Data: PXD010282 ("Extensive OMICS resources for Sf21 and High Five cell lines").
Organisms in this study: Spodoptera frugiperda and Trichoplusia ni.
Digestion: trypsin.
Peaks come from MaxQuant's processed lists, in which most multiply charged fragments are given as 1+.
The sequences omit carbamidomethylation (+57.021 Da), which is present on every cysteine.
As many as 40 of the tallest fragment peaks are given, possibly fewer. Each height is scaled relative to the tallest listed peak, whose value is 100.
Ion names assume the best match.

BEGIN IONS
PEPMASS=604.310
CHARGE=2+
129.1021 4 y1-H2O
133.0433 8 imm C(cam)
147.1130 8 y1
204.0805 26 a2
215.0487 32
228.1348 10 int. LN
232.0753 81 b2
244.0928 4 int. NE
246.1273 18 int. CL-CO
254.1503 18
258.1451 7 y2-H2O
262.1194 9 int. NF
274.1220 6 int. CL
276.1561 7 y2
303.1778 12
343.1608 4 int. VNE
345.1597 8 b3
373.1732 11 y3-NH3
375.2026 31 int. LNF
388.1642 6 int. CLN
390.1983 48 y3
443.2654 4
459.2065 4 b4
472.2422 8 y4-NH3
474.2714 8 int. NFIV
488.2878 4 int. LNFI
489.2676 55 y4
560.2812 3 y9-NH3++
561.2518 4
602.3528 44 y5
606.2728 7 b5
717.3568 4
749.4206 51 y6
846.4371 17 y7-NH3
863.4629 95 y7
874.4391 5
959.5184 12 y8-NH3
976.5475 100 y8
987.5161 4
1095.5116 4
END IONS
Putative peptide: ACLNFIVNEK 99%
Modifications: only the fixed ones
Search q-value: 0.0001
Neutral mass: 1206.605 Da
Residues whose order the peaks leave open: A1-C2